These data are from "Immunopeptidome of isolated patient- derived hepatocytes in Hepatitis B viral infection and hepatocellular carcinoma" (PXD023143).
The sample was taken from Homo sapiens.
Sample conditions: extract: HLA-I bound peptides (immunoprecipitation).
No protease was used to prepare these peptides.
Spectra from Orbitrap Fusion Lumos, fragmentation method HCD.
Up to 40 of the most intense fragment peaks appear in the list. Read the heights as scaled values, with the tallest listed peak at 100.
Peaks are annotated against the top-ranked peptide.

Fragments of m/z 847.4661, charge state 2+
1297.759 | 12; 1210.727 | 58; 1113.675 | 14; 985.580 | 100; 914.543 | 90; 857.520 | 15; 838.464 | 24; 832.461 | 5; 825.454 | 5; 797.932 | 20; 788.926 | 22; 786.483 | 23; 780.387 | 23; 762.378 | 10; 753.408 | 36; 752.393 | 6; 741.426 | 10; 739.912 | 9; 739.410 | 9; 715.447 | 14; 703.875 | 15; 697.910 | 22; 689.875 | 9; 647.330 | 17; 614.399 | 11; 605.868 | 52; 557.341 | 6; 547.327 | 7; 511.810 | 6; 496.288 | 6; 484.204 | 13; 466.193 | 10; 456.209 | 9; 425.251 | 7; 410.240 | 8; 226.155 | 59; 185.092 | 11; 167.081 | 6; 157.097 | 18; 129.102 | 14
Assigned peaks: [(614.399, "y6"), (715.447, "y7"), (786.483, "y8"), (857.520, "y9"), (914.543, "y10"), (985.580, "y11"), (1113.675, "y12"), (557.341, "y12++"), (1210.727, "y13"), (605.868, "y13++"), (1297.759, "y14"), (697.910, "y15++"), (741.426, "y16++"), (484.204, "b5"), (780.387, "b8"), (647.330, "b14++"), (703.875, "b15++"), (753.408, "b16++"), (788.926, "b17++"), (466.193, "b5-H2O"), (762.378, "b8-H2O"), (185.092, "a2"), (456.209, "a5"), (752.393, "a8"), (838.464, "precursor-H2O++"), (226.155, "internal PK"), (410.240, "internal PSPK"), (425.251, "internal PKAGA"), (496.288, "internal PKAGAA")]
Candidate sequences:
#1 [-17.0265]-QTSPSPKAGAATGRIVAV | 99%
Modifications: cyclisation to pyroglutamate on the N-terminus
Molecular formula: C73H124N22O24
Monoisotopic mass: 1692.9159 Da
Mass error: +1.0 ppm
Bond coverage: 15 of 17
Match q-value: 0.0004
Taxon: Homo sapiens
Measured neutral mass: 1692.918 Da